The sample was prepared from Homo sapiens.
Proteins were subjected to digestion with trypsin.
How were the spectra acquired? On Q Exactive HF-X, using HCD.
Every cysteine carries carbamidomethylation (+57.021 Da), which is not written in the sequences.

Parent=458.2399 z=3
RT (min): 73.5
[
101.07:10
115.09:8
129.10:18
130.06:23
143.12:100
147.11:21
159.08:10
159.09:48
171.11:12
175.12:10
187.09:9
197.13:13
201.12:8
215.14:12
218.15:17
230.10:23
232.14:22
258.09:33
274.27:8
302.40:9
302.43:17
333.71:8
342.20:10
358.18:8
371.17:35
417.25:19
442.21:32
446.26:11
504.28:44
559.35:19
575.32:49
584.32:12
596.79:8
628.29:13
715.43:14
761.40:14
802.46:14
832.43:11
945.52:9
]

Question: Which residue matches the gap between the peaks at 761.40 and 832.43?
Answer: Observed difference: 71.03. Matching residue: alanine (A). Residue mass: 71.04.

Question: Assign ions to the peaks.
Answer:
147.11  y1
218.15  y2
417.25  y4
504.28  y5
575.32  y6
761.40  y7
832.43  y8
945.52  y9
171.11  b2
129.10  y1-18
201.12  y2-17
143.12  a2
159.08  int AS
230.10  int PC-28
258.09  int PC
371.17  int LPC
442.21  int PCLA
628.29  int PCLAW
101.07  immonium Q
159.09  immonium W

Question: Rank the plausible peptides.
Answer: GLPCLAWASAQAK (almost certain)

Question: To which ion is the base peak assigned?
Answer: The signal at m/z 143.12 corresponds to a2, namely the first 2 residues (GL), charge 1+, minus CO.

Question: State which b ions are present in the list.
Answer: b2.